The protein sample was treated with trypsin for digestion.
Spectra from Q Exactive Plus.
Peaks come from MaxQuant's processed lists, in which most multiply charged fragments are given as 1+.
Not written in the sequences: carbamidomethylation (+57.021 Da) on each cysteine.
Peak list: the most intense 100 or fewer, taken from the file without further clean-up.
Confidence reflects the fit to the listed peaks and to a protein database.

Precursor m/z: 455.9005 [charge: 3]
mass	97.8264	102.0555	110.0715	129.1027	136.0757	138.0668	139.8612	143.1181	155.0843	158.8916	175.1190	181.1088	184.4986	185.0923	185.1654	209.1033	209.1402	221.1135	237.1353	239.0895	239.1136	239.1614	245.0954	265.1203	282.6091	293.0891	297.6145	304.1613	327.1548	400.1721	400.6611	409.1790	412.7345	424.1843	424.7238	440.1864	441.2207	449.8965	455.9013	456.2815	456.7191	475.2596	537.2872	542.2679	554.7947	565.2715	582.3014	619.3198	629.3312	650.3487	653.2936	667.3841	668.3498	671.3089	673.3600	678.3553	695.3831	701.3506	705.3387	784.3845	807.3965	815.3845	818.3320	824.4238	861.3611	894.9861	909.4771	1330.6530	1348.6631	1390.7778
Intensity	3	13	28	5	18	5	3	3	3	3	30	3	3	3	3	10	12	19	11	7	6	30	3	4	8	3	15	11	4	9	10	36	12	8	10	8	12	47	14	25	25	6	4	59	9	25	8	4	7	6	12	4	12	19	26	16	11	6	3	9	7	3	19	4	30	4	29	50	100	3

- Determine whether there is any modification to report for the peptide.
  No, none to report.

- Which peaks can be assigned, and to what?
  [(175.1190, "y1 +R"), (304.1613, "y2 +E"), (441.2207, "y3 +H"), (221.1135, "y3++"), (542.2679, "y4 +T"), (671.3089, "y5 +E"), (554.7947, "y9++"), (619.3198, "y10++ +E"), (582.3014, "b5"), (695.3831, "b6 +L"), (824.4238, "b7 +E"), (653.2936, "y5-H2O"), (327.1548, "y5-H2O++"), (565.2715, "b5-NH3"), (678.3553, "b6-NH3"), (807.3965, "b7-NH3"), (667.3841, "a6"), (449.8965, "precursor-H2O+++"), (455.9013, "precursor+++"), (102.0555, "immonium E"), (110.0715, "immonium H")]

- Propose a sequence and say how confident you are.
  QERPALETHER 0.99

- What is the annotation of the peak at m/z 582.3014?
  The signal at m/z 582.3014 is annotated b5: the first 5 residues (QERPA), charge 1+.

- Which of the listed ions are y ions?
  y1, y2, y3, y4, y5, y9 and y10.